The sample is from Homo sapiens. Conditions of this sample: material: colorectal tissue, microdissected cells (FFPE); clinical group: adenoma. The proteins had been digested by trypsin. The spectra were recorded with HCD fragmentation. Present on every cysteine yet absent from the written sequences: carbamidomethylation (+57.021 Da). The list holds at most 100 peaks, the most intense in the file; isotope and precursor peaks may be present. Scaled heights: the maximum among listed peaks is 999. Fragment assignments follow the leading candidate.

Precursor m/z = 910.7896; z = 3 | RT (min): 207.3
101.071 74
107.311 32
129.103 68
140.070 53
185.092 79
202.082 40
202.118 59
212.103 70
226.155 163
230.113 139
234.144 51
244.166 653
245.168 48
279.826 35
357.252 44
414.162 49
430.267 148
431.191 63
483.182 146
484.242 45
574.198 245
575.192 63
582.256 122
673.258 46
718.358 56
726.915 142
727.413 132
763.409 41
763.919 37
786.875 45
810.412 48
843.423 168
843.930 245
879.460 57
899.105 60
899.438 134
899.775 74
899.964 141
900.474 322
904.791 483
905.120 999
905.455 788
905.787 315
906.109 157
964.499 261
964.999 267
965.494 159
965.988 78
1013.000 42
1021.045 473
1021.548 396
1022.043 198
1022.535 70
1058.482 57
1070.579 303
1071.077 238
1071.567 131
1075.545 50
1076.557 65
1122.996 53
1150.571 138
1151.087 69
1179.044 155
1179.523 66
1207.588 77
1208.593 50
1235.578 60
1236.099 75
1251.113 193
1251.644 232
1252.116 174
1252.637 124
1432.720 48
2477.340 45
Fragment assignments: y2 +PK 244.166; y3 +L 357.252; y13++ 763.409; y14++ +C 843.423; y15++ +I 899.964; y16++ +E 964.499; y17++ +L 1021.045; y18++ +V 1070.579; y19++ +C 1150.571; y20++ +N 1207.588; y21++ +S 1251.113; b2 +QT 230.113; b4 +SN 431.191; y1-H2O 129.103; y2-H2O 226.155; b2-H2O 212.103; b4-NH3 414.162; b5-NH3 574.198; b6-NH3 673.258; b18-NH3++ 1058.482; b20-NH3++ 1179.044; b21-NH3++ 1235.578; a1 101.071; a2 202.118; p-H2O+++ 904.791; p-NH3+++ 905.120; int SN 202.082; y2 iso1 245.168; y14++ iso1 843.930; p-NH3+++ iso1 905.455; p-NH3+++ iso2 905.787; y16++ iso1 964.999; y16++ iso2 965.494; y16++ iso3 965.988; y17++ iso1 1021.548; y17++ iso2 1022.043; y18++ iso1 1071.077
Best candidate: QTSNCVLEICAEQRNLSEQLLPK
ID confidence: very strong, 99%
Elemental formula: C113H192N34O40S2; Precursor error: -0.2 ppm; Share of listed intensity explained: 71%; Bond coverage: 11 of 22; Taxon: Homo sapiens; Measured neutral mass: 2729.347 Da